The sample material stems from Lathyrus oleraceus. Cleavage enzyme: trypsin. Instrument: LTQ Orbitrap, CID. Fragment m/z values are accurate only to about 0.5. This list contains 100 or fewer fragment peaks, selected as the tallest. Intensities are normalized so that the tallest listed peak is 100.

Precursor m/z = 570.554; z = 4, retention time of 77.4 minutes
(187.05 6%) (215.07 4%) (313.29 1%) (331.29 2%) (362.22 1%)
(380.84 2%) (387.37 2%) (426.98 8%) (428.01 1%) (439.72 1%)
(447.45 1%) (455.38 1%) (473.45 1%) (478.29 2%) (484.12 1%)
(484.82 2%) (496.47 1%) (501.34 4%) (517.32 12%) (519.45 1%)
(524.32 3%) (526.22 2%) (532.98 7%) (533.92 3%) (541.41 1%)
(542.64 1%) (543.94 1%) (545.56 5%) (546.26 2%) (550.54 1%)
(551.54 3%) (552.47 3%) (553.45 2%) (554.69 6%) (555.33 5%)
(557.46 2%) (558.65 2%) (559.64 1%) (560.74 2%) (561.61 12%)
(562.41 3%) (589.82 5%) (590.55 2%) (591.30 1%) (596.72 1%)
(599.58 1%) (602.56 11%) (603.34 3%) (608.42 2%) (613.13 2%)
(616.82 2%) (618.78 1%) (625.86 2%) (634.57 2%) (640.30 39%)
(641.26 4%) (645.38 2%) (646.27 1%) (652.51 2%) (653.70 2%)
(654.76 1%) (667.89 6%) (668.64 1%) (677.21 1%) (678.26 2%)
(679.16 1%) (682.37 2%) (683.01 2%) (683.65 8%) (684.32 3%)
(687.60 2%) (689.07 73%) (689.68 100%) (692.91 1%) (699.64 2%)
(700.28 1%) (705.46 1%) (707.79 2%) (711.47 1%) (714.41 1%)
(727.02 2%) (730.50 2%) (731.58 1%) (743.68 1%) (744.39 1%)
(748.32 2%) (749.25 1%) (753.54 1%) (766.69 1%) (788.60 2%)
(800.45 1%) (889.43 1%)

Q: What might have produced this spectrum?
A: TLM[Oxidation]LNDRIQNPDSLQHVLR (confidence 99%)

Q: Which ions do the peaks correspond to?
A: 524.32 y4, 532.98 y9++, 589.82 y10++, 602.56 y15+++, 640.30 y16+++, 689.07 y17+++, 215.07 b2, 551.54 b9++, 187.05 a2

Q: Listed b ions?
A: b2 and b9.